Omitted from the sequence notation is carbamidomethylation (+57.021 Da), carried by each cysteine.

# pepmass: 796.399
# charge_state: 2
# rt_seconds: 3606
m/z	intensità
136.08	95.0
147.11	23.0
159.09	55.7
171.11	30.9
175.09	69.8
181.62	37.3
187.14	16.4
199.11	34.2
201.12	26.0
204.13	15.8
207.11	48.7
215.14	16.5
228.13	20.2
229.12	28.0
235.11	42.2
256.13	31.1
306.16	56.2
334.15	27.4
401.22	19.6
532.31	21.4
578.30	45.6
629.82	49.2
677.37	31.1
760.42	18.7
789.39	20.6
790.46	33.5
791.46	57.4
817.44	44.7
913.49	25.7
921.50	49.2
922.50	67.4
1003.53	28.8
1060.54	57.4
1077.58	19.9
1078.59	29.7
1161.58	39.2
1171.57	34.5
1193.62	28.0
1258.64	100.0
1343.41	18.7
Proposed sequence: FWPTGWGDLTNLGK (prob. 0.99)
Modified residues: none
Calculated monoisotopic mass: 1590.7831 Da
Protein: acid phosphatase (Acph-1, Q8I0P9)
Residues: 93-106
Protein's organism: Drosophila melanogaster
Observed mass: 1590.783 Da
Fragment ions: 147.11 (y1), 159.09 (imm W), 204.13 (y2), 256.13 (internal-PTG), 306.16 (a2), 334.15 (b2), 532.31 (y5), 629.82 (y12++), 760.42 (y7), 817.44 (y8), 1003.53 (y9), 1060.54 (y10), 1161.58 (y11), 1258.64 (y12)
Further peaks fit a co-eluting peptide: SFYDGVMLVGAFAGR (2+), giving 235.11 (b2), 578.30 (y6), 677.37 (y7), 790.46 (y8), 921.50 (y9)

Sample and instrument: Sample species: Drosophila melanogaster. Sample details: material: ovary; extract: streptavidin-enriched biotinylated peptides. Digestion protease: trypsin. Instrument = Orbitrap Eclipse; fragmentation = HCD.